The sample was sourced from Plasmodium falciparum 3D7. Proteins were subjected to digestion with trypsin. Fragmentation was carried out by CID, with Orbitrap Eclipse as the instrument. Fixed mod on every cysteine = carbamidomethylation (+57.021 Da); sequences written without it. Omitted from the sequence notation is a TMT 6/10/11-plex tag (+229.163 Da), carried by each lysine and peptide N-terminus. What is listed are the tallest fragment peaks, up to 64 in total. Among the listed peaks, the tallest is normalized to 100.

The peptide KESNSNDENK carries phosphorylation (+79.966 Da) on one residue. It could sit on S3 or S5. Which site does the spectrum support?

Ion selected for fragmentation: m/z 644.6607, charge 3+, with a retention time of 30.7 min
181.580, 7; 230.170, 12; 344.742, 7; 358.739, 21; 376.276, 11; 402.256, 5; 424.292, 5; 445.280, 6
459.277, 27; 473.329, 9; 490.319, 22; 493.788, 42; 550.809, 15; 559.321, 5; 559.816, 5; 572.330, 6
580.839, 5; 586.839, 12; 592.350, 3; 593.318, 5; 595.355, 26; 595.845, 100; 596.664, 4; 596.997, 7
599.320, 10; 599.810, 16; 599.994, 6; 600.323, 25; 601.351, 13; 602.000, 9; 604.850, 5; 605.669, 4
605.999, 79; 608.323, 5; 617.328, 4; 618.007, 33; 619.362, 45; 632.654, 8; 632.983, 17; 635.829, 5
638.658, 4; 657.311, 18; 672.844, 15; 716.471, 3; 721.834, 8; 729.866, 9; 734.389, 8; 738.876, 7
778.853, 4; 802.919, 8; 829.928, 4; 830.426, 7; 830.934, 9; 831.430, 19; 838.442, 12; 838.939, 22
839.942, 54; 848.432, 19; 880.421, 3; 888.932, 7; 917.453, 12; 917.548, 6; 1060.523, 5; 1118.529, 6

The answer is S5, corresponding to KESNS(+79.97)NDENK. S5 fits b3(2+) at 402.256, b4(2+) at 459.277 and b4 at 917.548; the alternative, S3, fails to.

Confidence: near certain
Labelled peaks: 376.276 y1, 490.319 y2, 619.362 y3, 734.389 y4, 848.432 y5, 716.471 b2, 358.739 b2(2+), 402.256 b3(2+), 917.548 b4, 459.277 b4(2+), 657.311 b7(2+), 721.834 b8(2+), 778.853 b9(2+), 601.351 y3-H2O, 830.426 y5-H2O, 917.453 y6-H3PO4, 1118.529 y8-H3PO4, 493.788 b5-H3PO4(2+), 550.809 b6-H3PO4(2+), 608.323 b7-H3PO4(2+), 672.844 b8-H3PO4(2+), 729.866 b9-H3PO4(2+), 638.658 precursor-H2O(3+), 230.170 cleaved tag